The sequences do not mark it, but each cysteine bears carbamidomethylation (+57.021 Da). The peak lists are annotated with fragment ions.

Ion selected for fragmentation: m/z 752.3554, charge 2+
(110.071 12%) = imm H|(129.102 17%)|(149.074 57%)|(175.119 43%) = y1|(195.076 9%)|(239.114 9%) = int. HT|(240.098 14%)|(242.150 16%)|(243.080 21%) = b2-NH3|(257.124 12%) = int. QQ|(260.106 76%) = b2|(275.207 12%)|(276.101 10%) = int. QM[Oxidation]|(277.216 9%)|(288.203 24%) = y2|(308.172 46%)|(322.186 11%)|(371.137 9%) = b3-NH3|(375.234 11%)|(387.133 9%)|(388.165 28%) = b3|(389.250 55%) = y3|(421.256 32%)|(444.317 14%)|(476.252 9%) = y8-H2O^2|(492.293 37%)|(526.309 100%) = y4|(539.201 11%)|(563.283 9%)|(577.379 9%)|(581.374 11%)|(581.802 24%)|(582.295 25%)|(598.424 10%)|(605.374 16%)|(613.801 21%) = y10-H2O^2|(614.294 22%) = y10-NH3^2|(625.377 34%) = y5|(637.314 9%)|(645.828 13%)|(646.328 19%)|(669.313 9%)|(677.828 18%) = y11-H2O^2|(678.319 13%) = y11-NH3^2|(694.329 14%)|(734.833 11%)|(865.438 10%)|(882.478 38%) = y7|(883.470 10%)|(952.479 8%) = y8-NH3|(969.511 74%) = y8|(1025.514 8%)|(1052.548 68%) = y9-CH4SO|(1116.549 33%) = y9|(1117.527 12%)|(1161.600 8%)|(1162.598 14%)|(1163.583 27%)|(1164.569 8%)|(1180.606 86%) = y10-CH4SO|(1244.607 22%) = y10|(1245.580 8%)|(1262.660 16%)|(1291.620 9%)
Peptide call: MQQM[Oxidation]SEQVHTLR
Conf.: 99%
Alternatives: -
PTMs: oxidation on M4
Error: -0.5 ppm
Bond coverage: 9 of 11
Species: Homo sapiens
Observed mass: 1502.696 Da
Order taken from the database: M1-Q2, E6-Q7

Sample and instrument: Sample: Homo sapiens. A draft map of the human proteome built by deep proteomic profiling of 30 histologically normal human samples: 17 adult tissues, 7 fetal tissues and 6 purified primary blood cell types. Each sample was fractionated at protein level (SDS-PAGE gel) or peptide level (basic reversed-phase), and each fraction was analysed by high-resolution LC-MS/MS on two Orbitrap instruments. Enzyme used for proteolysis: trypsin. The method of fragmentation was HCD.